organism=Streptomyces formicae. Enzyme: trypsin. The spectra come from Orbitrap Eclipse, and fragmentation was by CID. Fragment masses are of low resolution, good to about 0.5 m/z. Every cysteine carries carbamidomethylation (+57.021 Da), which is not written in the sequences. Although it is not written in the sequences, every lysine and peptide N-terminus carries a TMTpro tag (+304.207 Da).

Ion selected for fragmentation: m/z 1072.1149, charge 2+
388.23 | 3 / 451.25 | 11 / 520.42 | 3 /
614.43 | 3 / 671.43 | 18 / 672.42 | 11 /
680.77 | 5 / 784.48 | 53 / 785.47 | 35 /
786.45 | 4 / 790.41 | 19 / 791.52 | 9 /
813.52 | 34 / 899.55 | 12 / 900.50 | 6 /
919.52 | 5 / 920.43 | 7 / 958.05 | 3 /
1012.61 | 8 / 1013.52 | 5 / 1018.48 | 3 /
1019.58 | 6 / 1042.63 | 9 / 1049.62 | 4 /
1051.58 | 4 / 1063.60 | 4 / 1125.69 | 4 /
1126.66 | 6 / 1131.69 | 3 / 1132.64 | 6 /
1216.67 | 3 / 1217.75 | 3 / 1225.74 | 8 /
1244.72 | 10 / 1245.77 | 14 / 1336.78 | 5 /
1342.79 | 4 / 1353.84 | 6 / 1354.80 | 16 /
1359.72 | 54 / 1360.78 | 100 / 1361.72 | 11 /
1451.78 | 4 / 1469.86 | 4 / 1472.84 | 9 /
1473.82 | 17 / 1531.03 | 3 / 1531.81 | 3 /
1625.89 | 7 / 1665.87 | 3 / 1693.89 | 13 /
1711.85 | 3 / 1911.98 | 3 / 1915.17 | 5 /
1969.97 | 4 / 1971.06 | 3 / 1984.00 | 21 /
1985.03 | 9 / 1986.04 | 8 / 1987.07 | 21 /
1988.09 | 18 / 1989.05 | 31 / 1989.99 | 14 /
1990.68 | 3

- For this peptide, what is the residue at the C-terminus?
  K, that is, lysine.

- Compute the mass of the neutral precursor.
  Mass (neutral) 2142.215 Da, computed as (m/z − 1.00728) × 2.

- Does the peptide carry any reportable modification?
  Modifications to report: none.

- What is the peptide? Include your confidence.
  VDRDEVLLDIGYK
Chance of being right: 99%

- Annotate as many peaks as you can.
  451.25 [y(1) +K] | 614.43 [y(2) +Y] | 671.43 [y(3) +G] | 784.48 [y(4) +I] | 899.55 [y(5) +D] | 1012.61 [y(6) +L] | 1125.69 [y(7) +L] | 1353.84 [y(9) +EV] | 790.41 [b(4)] | 919.52 [b(5) +E] | 1018.48 [b(6) +V] | 1131.69 [b(7) +L] | 1244.72 [b(8) +L] | 1359.72 [b(9) +D] | 1472.84 [b(10) +I] | 1336.78 [y(9)-17] | 1451.78 [y(10)-17] | 1342.79 [b(9)-17] | 1216.67 [a(8)] | 785.47 [y(4) iso1] | 791.52 [b(4) iso1] | 900.50 [y(5) iso1] | 1013.52 [y(6) iso1]

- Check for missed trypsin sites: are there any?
  Number missed: 1, directly after R3.

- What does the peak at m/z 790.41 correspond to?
  The signal at m/z 790.41 is annotated b(4): the first 4 residues (VDRD), charge 1+.